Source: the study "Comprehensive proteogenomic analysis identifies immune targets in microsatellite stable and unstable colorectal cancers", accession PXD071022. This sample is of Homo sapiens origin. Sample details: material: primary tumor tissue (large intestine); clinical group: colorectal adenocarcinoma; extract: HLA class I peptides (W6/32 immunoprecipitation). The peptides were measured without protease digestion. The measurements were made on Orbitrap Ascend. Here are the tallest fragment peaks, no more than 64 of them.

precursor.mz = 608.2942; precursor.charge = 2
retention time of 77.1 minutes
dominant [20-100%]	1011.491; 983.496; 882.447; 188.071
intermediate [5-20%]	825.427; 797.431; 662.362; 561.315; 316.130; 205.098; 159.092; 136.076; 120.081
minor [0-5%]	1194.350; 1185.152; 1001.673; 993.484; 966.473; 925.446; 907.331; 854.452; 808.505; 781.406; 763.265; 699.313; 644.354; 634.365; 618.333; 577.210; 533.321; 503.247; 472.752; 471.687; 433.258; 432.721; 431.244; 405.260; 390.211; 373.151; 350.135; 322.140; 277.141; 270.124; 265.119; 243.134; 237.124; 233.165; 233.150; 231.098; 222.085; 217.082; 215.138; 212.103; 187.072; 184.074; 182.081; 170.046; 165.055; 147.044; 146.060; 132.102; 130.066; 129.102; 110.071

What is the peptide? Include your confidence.
RYLQTYGEW (confident)

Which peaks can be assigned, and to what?
mz,ion
205.098,y1
433.258,b3
561.315,b4
662.362,b5
825.427,b6
882.447,b7
1011.491,b8
316.130,y2-H2O
373.151,y3-H2O
644.354,b5-H2O
432.721,b7-H2O 2+
993.484,b8-H2O
405.260,a3
533.321,a4
634.365,a5
797.431,a6
854.452,a7
983.496,a8
187.072,internal GE
237.124,internal TY-CO
265.119,internal TY
322.140,internal TYG
350.135,internal YGE
136.076,imm. Y
159.092,imm. W

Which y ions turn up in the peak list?
y1.

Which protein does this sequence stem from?
WD repeat-containing protein 11 (WDR11, Q9BZH6), residues 1081 to 1089.

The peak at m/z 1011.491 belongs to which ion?
m/z 1011.491 is due to b8, that is, the first 8 residues (RYLQTYGE), charge 1+.

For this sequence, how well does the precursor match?
Calc. m/z 608.2933, error +1.5 ppm.